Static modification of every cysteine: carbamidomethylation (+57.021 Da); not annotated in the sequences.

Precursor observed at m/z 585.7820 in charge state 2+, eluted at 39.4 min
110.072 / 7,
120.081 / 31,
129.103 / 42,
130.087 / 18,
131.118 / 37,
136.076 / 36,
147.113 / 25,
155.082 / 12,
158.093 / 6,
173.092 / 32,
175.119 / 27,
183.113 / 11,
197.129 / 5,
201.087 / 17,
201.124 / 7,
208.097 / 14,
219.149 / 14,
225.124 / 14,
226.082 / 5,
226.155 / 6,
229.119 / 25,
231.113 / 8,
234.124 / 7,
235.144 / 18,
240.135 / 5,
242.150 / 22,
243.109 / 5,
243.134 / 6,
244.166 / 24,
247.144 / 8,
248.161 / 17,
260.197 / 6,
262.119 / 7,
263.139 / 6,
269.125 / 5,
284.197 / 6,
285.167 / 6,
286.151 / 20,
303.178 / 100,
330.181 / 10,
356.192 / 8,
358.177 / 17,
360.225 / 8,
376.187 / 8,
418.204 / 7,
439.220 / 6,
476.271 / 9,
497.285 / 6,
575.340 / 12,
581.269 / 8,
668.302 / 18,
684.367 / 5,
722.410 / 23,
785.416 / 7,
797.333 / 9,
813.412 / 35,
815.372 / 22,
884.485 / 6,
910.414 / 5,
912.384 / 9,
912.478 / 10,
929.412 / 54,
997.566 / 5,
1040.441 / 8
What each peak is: 175.119 y1 +R | 303.178 y2 +Q | 418.204 y3 +D | 581.269 y4 +Y | 668.302 y5 +S | 815.372 y6 +F | 929.412 y7 +N | 242.150 b2 +LQ | 356.192 b3 +N | 158.093 y1-NH3 | 285.167 y2-H2O | 286.151 y2-NH3 | 912.384 y7-NH3 | 1040.441 y8-NH3 | 225.124 b2-NH3 | 120.081 F immonium | 136.076 Y immonium
Likeliest peptide: LQNFSYDQR (confidence 99%)
PTMs: none
Calculated mass: 1169.5465 Da
Explained intensity: 40%
Residues whose order the peaks leave open: L1-Q2

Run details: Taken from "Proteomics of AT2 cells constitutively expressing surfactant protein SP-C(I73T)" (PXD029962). Taxon: Mus musculus. Proteins were proteolysed with trypsin. Setup: Q Exactive HF, HCD.